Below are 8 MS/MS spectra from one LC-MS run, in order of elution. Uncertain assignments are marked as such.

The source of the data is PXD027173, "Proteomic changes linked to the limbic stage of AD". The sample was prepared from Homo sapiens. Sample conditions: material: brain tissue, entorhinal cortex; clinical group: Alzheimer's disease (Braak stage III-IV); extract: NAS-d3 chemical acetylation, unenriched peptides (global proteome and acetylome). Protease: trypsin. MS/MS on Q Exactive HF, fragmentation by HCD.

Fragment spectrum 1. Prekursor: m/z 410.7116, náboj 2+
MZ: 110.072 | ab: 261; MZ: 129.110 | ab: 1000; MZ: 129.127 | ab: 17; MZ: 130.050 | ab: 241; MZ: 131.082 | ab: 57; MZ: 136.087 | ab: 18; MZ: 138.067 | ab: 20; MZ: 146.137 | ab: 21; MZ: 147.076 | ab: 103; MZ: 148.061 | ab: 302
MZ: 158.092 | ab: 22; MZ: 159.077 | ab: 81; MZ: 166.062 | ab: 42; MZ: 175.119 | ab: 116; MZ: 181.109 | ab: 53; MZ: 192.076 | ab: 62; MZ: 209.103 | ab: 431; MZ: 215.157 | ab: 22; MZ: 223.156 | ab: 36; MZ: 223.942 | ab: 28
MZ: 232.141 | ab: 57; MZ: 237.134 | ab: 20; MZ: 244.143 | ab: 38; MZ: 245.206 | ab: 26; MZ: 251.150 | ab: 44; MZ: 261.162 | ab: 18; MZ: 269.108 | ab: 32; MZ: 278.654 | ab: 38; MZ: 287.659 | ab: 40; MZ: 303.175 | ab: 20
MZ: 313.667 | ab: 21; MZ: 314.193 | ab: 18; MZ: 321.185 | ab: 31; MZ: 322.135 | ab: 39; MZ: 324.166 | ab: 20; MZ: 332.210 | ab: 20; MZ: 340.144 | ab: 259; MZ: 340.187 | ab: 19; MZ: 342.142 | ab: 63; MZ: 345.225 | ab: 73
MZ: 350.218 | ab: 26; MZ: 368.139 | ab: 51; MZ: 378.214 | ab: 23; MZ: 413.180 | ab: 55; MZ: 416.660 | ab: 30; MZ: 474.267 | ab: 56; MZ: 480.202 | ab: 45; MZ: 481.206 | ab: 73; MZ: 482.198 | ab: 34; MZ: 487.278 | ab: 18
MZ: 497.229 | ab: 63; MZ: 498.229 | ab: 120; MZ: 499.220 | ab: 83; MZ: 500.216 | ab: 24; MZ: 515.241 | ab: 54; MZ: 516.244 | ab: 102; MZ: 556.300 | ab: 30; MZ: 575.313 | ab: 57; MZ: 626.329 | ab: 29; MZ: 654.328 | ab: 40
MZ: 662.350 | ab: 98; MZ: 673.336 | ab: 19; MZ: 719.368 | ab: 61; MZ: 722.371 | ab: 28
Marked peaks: 131.082 = a2; 158.092 = y1-17; 159.077 = b2; 175.119 = y1; 232.141 = y2; 345.225 = y3; 474.267 = y4; 575.313 = y5; 662.350 = y6; 719.368 = y7
Rank 1: TGSTEIGR, 90%
Modified residues: none
Molecular formula: C32H57N11O14

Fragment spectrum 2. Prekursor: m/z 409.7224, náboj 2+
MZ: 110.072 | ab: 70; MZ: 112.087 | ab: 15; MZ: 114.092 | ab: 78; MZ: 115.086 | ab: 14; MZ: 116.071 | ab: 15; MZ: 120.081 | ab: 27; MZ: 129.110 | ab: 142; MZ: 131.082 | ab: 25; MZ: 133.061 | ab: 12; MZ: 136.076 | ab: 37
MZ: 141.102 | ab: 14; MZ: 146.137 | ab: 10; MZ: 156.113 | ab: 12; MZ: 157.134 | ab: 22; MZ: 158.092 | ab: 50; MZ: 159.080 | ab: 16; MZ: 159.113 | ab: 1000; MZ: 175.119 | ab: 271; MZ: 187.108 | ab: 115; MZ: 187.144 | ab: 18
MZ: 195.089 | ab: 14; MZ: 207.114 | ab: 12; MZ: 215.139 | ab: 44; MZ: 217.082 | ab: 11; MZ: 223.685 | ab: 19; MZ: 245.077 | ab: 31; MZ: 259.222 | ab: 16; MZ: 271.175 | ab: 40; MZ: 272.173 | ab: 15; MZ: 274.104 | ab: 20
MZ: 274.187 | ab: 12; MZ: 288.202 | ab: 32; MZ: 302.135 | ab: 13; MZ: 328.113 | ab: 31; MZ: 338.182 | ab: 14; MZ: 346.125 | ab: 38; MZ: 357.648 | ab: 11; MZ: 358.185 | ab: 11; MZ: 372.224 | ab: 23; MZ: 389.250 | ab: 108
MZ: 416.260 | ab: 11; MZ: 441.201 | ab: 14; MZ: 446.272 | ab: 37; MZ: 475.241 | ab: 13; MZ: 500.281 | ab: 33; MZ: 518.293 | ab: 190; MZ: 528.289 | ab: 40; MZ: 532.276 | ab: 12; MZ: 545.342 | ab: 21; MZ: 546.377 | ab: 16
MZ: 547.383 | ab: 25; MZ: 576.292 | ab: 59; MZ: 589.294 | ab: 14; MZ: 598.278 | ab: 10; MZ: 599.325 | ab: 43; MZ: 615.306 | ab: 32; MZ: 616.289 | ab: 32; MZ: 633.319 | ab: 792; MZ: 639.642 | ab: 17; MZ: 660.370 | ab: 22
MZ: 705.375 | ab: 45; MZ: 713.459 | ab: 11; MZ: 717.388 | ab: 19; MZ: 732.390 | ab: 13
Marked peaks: 112.087 = R-17 immonium; 131.082 = a2; 158.092 = y1-17; 159.080 = b2; 175.119 = y1; 271.175 = y2-17; 274.104 = b3; 288.202 = y2; 446.272 = y4; 545.342 = y5; 660.370 = y6; 717.388 = y7
Rank 1: TGDVSALR, 90%
Modified residues: none
Molecular formula: C33H59N11O13

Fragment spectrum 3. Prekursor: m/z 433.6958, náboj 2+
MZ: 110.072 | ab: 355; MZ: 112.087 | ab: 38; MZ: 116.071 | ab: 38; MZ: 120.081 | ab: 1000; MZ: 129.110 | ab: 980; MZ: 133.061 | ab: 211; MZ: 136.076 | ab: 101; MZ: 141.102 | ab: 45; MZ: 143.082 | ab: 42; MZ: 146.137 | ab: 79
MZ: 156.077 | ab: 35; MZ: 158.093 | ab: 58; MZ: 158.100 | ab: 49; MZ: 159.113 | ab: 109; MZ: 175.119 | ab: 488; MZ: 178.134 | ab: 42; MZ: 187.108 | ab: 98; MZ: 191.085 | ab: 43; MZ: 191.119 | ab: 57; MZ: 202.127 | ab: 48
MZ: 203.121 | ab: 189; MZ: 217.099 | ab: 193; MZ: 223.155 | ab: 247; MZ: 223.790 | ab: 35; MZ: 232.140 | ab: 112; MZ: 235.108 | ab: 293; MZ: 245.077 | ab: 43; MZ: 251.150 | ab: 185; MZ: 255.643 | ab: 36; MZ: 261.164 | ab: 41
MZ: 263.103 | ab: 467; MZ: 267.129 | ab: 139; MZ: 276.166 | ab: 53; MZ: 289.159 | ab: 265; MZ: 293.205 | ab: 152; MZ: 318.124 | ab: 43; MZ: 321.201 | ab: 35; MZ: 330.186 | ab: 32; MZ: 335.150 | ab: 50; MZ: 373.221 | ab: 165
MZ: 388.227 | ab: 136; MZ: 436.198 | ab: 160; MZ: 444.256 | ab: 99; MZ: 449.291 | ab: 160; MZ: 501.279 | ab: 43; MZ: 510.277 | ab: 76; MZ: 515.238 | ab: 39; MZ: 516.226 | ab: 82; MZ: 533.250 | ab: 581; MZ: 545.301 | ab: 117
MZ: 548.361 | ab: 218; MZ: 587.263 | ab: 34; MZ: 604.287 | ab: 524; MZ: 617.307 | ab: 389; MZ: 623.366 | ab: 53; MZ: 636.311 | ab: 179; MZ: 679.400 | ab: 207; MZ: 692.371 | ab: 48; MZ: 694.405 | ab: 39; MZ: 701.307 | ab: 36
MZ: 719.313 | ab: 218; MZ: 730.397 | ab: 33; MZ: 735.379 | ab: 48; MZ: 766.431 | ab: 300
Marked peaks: 112.087 = R-17 immonium; 120.081 = F immonium; 158.093 = y1-17; 175.119 = y1; 235.108 = a2; 263.103 = b2; 267.129 = y4^2+; 318.124 = y2-17; 335.150 = y2; 436.198 = y3; 515.238 = y4-18; 516.226 = y4-17; 533.250 = y4; 587.263 = y5-17; 604.287 = y5; 701.307 = y6-18; 719.313 = y6
Rank 1: FDAPTC[Carbamidomethyl]R, 99%
Modified residues: carbamidomethylation on C6
Molecular formula: C36H55N11O12S

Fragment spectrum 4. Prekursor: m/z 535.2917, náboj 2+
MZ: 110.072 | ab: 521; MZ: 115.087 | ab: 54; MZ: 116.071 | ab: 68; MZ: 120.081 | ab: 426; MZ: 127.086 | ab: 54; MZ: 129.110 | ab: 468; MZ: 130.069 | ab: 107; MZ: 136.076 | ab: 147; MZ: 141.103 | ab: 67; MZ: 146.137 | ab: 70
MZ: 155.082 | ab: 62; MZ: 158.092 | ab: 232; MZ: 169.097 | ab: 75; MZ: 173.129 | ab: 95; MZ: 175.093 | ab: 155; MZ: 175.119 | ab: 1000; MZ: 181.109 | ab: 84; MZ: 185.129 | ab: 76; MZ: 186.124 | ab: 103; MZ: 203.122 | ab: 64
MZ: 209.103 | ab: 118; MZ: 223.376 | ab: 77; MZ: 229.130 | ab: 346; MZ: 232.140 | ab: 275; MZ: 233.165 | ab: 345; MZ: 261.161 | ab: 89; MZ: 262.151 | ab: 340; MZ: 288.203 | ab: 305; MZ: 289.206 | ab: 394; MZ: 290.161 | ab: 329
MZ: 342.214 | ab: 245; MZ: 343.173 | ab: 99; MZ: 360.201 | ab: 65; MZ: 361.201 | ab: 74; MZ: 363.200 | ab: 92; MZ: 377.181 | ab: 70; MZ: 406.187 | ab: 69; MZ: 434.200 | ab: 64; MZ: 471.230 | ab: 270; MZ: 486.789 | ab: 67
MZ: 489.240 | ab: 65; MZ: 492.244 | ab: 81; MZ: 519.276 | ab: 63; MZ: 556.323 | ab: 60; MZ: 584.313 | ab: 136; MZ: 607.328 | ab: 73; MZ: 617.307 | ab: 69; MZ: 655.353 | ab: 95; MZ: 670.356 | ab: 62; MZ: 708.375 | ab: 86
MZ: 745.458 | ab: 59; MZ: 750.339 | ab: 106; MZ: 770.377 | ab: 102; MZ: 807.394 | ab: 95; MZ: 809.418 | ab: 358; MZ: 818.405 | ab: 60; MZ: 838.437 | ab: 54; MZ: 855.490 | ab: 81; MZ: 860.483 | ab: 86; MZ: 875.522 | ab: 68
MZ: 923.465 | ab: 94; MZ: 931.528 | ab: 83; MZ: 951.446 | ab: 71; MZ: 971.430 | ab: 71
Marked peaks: 120.081 = F immonium; 158.092 = y1-17; 175.119 = y1; 233.165 = a2; 261.161 = b2; 708.375 = y6; 809.418 = y7
Rank 1: FLTITSMTR, 30%

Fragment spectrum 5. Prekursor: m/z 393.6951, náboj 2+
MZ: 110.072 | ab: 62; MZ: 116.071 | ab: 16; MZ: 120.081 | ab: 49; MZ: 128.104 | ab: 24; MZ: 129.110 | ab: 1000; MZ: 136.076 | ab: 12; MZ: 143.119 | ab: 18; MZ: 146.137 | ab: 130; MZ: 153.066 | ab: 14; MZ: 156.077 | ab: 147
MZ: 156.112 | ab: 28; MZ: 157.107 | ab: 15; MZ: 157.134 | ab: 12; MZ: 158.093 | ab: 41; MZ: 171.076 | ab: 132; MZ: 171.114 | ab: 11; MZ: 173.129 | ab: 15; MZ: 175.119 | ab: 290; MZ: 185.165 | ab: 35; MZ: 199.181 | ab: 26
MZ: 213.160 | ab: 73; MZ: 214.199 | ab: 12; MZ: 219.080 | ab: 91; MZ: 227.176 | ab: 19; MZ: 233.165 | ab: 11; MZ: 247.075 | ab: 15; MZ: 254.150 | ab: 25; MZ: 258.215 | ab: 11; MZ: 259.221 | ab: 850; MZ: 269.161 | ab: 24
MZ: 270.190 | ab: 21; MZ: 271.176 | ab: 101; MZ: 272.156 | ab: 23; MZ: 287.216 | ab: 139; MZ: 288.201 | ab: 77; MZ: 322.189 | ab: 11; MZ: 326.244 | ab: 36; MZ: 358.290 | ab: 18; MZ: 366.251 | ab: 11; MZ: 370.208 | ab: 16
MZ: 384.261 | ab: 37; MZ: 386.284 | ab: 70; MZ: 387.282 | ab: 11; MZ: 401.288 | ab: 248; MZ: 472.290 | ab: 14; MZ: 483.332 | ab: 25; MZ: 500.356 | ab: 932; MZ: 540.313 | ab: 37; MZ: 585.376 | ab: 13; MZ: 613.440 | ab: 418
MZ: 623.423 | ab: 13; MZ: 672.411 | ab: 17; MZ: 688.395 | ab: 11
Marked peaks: none
Rank 1: unassigned

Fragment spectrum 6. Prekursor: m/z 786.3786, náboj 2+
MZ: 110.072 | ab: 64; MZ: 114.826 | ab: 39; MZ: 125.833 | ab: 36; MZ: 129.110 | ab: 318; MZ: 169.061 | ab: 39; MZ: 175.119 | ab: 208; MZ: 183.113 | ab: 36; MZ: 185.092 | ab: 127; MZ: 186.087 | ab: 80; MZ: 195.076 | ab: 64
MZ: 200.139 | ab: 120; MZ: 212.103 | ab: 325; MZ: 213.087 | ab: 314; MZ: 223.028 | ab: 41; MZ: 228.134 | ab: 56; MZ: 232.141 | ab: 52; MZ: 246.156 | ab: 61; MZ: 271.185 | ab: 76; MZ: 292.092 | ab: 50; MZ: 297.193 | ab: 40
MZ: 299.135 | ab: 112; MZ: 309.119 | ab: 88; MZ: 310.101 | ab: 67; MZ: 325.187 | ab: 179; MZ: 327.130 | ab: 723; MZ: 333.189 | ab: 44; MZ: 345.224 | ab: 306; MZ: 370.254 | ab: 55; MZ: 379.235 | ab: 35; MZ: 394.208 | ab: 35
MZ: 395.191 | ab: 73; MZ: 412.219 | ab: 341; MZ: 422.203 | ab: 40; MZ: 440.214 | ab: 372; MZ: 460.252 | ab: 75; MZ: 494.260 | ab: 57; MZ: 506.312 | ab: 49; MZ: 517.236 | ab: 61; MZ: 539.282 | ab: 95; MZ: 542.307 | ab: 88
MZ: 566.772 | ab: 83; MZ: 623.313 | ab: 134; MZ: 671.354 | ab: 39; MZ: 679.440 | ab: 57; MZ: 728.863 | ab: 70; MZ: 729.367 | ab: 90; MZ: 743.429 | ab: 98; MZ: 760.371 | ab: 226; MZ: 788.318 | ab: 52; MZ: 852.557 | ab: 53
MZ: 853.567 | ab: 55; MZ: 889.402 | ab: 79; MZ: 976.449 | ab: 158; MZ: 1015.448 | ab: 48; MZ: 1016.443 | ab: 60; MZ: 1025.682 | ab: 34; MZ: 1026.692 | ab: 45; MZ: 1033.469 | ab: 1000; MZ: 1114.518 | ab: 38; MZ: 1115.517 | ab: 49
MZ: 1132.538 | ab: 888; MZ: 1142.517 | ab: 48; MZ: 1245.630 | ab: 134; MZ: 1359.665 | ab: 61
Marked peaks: 110.072 = H immonium; 175.119 = y1; 185.092 = a2; 195.076 = b2-18; 200.139 = internal NI-28; 212.103 = internal PN; 213.087 = b2; 228.134 = internal NI; 246.156 = y2; 299.135 = a3; 309.119 = b3-18; 310.101 = b3-17; 325.187 = internal PNI; 327.130 = b3; 345.224 = y3; 412.219 = a4; 422.203 = b4-18; 440.214 = b4; 460.252 = y4; 517.236 = y9^2+; 539.282 = b5; 566.772 = y10^2+; 623.313 = y5; 728.863 = y13^2+; 729.367 = y13^2+ iso1; 760.371 = y6; 976.449 = y8; 1016.443 = y9-17; 1033.469 = y9; 1114.518 = y10-18; 1115.517 = y10-17; 1132.538 = y10; 1245.630 = y11; 1359.665 = y12
Rank 1: DPNIVGSEHYDVAR, 99%
Modified residues: none
Molecular formula: C67H102N20O24

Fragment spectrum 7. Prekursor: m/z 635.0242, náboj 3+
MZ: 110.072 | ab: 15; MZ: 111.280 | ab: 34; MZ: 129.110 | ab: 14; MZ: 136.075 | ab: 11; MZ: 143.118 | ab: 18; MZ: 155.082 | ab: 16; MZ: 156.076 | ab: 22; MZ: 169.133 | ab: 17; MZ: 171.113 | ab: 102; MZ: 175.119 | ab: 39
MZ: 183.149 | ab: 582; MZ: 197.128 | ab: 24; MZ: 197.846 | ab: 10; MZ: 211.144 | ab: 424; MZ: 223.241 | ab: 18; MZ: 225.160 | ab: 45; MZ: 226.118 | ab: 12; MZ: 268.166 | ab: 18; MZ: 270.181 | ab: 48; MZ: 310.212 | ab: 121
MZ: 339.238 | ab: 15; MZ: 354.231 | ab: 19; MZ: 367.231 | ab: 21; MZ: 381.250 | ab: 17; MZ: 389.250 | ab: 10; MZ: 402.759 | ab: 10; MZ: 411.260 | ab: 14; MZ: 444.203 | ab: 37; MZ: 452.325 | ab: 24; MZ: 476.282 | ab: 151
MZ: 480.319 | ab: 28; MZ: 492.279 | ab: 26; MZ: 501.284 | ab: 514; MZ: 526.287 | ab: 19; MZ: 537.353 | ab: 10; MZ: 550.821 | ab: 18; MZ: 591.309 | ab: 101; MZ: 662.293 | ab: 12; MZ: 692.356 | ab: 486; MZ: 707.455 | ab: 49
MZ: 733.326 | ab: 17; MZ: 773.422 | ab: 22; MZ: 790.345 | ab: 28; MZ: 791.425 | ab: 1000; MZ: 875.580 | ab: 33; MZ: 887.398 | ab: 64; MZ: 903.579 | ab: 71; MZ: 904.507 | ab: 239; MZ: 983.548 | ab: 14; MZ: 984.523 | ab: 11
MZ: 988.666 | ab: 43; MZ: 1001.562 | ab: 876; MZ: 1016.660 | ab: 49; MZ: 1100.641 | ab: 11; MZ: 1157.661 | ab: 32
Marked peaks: 110.072 = H immonium; 136.075 = Y immonium; 156.076 = y1; 354.231 = b7^2+; 402.759 = b8^2+; 444.203 = y8^2+; 537.353 = b5; 662.293 = y5; 707.455 = b7; 733.326 = y6; 790.345 = y7; 875.580 = a9; 887.398 = y8; 903.579 = b9; 988.666 = a10; 1016.660 = b10
Rank 1: RPGIIVAPVLPGAYQQSH, 90%
Modified residues: none
Molecular formula: C87H139N25O23

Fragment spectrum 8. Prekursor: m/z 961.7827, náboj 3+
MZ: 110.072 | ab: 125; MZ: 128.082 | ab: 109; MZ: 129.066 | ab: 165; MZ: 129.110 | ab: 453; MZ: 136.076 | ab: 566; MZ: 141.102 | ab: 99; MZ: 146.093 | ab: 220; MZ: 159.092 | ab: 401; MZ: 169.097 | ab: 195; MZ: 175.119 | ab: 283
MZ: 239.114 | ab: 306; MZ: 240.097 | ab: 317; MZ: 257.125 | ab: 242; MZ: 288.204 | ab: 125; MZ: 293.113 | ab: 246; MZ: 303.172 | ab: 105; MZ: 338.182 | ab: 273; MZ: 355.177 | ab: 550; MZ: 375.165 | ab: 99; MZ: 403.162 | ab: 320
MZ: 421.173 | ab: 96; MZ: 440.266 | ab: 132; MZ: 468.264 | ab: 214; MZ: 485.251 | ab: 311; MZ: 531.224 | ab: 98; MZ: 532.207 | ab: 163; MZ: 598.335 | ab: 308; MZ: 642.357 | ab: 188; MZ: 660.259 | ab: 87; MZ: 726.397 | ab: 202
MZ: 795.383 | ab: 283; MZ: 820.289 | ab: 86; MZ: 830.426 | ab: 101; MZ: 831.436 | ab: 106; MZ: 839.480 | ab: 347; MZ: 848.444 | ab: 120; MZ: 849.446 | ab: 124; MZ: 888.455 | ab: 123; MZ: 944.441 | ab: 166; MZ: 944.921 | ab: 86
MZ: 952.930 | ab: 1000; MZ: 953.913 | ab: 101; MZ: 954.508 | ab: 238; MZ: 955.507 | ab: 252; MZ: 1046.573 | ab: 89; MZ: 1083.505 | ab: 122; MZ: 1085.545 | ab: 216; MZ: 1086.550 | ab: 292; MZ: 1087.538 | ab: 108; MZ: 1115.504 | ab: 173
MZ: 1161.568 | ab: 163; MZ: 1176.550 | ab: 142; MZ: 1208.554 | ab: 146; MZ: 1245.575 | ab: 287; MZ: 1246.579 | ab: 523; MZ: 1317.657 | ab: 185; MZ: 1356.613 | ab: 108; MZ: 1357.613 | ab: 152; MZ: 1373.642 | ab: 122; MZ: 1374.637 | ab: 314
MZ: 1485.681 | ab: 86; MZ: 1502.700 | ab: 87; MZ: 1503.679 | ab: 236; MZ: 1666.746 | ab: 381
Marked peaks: 110.072 = H immonium; 141.102 = a2; 159.092 = W immonium; 169.097 = b2; 175.119 = y1; 355.177 = b3; 440.266 = a4; 468.264 = b4; 888.455 = y8; 1115.504 = b10; 1161.568 = y10; 1176.550 = y22-64^2+; 1208.554 = y22^2+; 1317.657 = y12
Rank 1: PAWLWGAEM[Oxidation]GANEHGVC[Carbamidomethyl]IANEAINTR, 85%
Modified residues: oxidation on M9 and carbamidomethylation on C17
Molecular formula: C124H187N37O39S2